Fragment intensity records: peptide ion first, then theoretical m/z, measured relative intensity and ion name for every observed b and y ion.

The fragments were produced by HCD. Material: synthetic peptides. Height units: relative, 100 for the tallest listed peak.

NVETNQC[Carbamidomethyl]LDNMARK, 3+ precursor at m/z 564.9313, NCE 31
147.113 7 y1
214.119 31 b2
303.214 5 y2
310.171 4 y5^2+
343.161 5 b3
374.251 9 y3
424.226 2 y7^2+
504.242 6 y8^2+
505.292 6 y4
568.271 12 y9^2+
619.334 30 y5
625.292 26 y10^2+
675.816 50 y11^2+
734.361 31 y6
740.338 100 y12^2+
789.872 5 y13^2+
847.445 23 y7
1007.476 30 y8
1135.535 7 y9
1249.578 4 y10

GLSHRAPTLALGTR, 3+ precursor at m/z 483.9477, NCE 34
171.113 24 b2
175.119 22 y1
223.640 3 y4^2+
258.145 5 b3
276.156 7 b5^2+
311.675 11 b6^2+
333.188 35 y3
360.201 7 b7^2+
410.725 17 b8^2+
414.751 2 y8^2+
446.272 36 y4
467.267 10 b9^2+
502.785 9 b10^2+
517.309 54 y5
528.320 11 y10^2+
551.305 6 b5
587.838 2 b12^2+
596.849 27 y11^2+
622.342 9 b6
630.393 19 y6
640.365 100 y12^2+
731.441 8 y7
820.442 8 b8
828.494 9 y8
899.531 4 y9
933.526 3 b9
1004.564 5 b10

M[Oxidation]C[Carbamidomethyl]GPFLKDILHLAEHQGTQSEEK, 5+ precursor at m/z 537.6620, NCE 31
147.113 63 y1
276.155 65 y2
308.073 33 b2
365.095 11 b3
405.198 9 y3
443.555 22 b11^3+
453.712 27 y8^2+
492.230 61 y4
498.571 23 y13^3+
522.241 32 y9^2+
536.266 17 y14^3+
586.763 14 y10^2+
593.629 22 b15^3+
596.299 18 b10^2+
612.302 33 y16^3+
620.289 31 y5
622.281 60 y11^2+
655.001 39 y17^3+
655.322 59 b17^3+
678.823 100 y12^2+
692.695 14 y18^3+
721.336 28 y6
747.353 22 y13^2+
778.358 82 y7
821.410 20 b14^2+
906.416 14 y8

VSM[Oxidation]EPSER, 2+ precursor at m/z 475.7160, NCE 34
175.119 12 y1
187.108 10 b2
244.627 4 y4^2+
304.162 1 y2
334.143 4 b3
382.666 5 y6^2+
391.194 4 y3
426.182 7 y7^2+
463.186 2 b4
488.246 100 y4
617.289 47 y5
764.324 18 y6
851.356 26 y7

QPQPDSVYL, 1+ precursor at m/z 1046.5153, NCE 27
226.119 6 b2
354.177 33 b3
693.345 100 y6
752.357 39 b7
821.404 28 y7
915.421 21 b8
918.457 12 y8

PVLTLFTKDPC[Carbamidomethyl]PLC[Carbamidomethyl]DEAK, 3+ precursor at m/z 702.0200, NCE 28
147.113 7 y1
197.128 100 b2
218.150 14 y2
310.213 46 b3
347.193 8 y3
411.260 20 b4
416.697 12 y7^2+
462.219 4 y4
496.712 3 y8^2+
508.295 12 b9^2+
524.344 9 b5
545.239 27 y9^2+
556.821 2 b10^2+
602.752 5 y10^2+
622.250 8 y5
636.836 10 b11^2+
666.800 11 y11^2+
671.413 6 b6
685.363 1 b12^2+
717.324 20 y12^2+
735.334 4 y6
772.460 2 b7
790.858 48 y13^2+
821.920 1 b14^2+
832.387 51 y7
847.400 30 y14^2+
879.434 2 b15^2+
897.924 51 y15^2+
900.555 1 b8
943.955 1 b16^2+
954.466 80 y16^2+
992.418 4 y8
1004.000 15 y17^2+
1015.582 8 b9
1089.470 35 y9
1204.497 15 y10
1272.666 3 b11
1332.592 3 y11
1433.640 4 y12
1580.708 1 y13

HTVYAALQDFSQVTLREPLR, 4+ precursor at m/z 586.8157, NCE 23
175.119 3 y1
322.164 10 b6^2+
378.706 16 b7^2+
492.303 2 y8^2+
500.248 2 b9^2+
501.246 6 b4
530.286 14 y13^3+
556.333 11 y9^2+
567.981 8 y14^3+
572.283 21 b5
573.783 2 b10^2+
599.849 32 y10^2+
615.339 3 y16^3+
643.320 100 b6
673.383 37 y11^2+
681.328 6 b12^2+
730.896 100 y12^2+
756.404 25 b7
781.386 6 b14^2+
794.926 81 y13^2+
851.468 8 y14^2+
999.489 3 b9

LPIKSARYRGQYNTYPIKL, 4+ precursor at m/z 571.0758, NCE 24
132.102 34 y1
211.144 8 b2
260.197 21 y2
470.334 11 y4
506.279 33 y8^2+
550.302 15 b14^3+
604.657 42 b15^3+
637.008 23 b16^3+
653.358 10 y16^3+
674.702 45 b17^3+
691.053 29 y17^3+
717.401 6 b18^3+
717.404 6 b12^2+
723.404 100 y18^3+
824.950 7 b14^2+
906.481 36 b15^2+
955.008 11 b16^2+
1011.550 8 b17^2+
1011.551 8 y8

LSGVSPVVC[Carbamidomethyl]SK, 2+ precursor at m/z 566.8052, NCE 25
147.113 14 y1
201.123 34 b2
234.145 4 y2
258.145 19 b3
345.186 9 y6^2+
357.213 21 b4
388.702 9 y7^2+
394.175 12 y3
438.236 4 y8^2+
444.245 10 b5
493.244 7 y4
510.263 10 y10^2+
592.312 4 y5
689.365 71 y6
776.397 100 y7
875.466 11 y8
932.487 42 y9
1019.519 20 y10

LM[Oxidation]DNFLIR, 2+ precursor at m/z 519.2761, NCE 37
175.119 44 y1
261.127 6 b2
288.203 24 y2
376.154 3 b3
401.287 23 y3
462.734 1 y7^2+
548.355 25 y4
637.265 1 b5
662.398 60 y5
777.425 100 y6
924.461 13 y7

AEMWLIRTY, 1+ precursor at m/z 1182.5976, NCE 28
201.087 4 b2
332.127 11 b3
439.230 5 y3
518.207 20 b4
552.314 5 y4
631.291 36 b5
744.375 11 b6
851.477 9 y6
900.476 36 b7
982.518 100 y7
1001.524 25 b8

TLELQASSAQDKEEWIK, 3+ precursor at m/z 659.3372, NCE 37
147.113 28 y1
215.139 100 b2
260.197 17 y2
344.182 24 b3
446.276 11 y3
457.266 2 b4
538.275 2 y8^2+
573.793 4 y9^2+
575.319 9 y4
617.309 7 y10^2+
660.825 8 y11^2+
696.344 9 y12^2+
704.361 8 y5
760.373 2 y13^2+
816.915 2 y14^2+
832.456 10 y6
881.436 2 y15^2+
901.463 1 b9
947.483 10 y7
1075.542 5 y8
1146.579 6 y9
1233.611 6 y10
1320.643 9 y11
1391.680 8 y12
1519.739 1 y13

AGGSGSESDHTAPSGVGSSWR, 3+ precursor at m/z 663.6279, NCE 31
129.066 31 b2
175.119 22 y1
186.087 22 b3
273.119 10 b4
330.141 4 b5
448.230 9 y3
466.733 58 y9^2+
493.694 3 b11^2+
529.213 5 b12^2+
535.262 16 y4
592.284 85 y5
621.305 14 y12^2+
691.352 12 y6
722.334 12 y14^2+
748.374 34 y7
786.856 15 y15^2+
830.372 24 y16^2+
835.406 38 y8
858.882 48 y17^2+
902.398 28 y18^2+
930.909 35 y19^2+
932.458 100 y9
959.420 36 y20^2+
986.381 13 b11
1003.496 28 y10
1057.418 13 b12
1104.543 15 y11

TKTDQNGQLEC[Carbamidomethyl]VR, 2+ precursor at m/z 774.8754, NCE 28
175.119 18 y1
230.150 51 b2
274.187 8 y2
331.198 8 b3
434.218 28 y3
446.225 27 b4
563.261 23 y4
574.283 8 b5
660.304 9 y11^2+
676.345 25 y5
688.326 11 b6
724.352 24 y12^2+
745.348 3 b7
804.403 10 y6
861.425 37 y7
873.406 9 b8
975.468 39 y8
986.490 7 b9
1103.526 39 y9
1115.533 8 b10
1218.553 32 y10
1275.563 4 b11
1319.601 100 y11
1374.632 7 b12